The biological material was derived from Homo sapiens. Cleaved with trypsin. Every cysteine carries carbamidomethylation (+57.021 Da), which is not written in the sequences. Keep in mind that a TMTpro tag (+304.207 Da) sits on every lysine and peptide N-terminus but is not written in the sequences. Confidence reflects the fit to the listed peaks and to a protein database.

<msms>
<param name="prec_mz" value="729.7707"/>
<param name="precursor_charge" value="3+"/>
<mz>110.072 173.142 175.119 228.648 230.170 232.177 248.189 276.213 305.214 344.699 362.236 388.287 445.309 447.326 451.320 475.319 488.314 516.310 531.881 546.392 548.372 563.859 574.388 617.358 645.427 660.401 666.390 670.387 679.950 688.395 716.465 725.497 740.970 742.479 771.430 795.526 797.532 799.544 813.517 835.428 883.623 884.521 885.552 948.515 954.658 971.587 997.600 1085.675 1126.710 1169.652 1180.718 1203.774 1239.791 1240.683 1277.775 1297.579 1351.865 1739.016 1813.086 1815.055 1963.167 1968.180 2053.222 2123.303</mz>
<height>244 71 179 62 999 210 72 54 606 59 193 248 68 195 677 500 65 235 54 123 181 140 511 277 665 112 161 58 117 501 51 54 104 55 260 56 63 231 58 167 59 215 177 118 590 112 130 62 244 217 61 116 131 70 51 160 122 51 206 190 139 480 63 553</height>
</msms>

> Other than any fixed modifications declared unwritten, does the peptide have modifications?
The answer is yes: oxidation on M5.

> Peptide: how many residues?
Its length is 12 residues.

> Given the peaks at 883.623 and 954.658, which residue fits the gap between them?
Peak-to-peak difference 71.035; matches alanine (A), residue mass 71.037.

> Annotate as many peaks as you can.
y1 +K (451.320) | y2 +K (883.623) | y3 +A (954.658) | y5 +GD (1126.710) | y5²⁺ (563.859) | y6 +L (1239.791) | b2 +PN (516.310) | b3 +T (617.358) | b4 +A (688.395) | b5 +M[+15.9949] (835.428) | b6 +L (948.515) | y11-H2O²⁺ (884.521) | b4-H2O (670.387) | b5-CH4SO (771.430) | b7-CH4SO (997.600) | b9-CH4SO (1169.652) | b10-CH4SO (1240.683) | a2 (488.314) | a4 (660.401) | whole tag (305.214)

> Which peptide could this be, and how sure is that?
PNTAM[+15.9949]LLGDAKK
Match probability: 0.99
Could also be: none close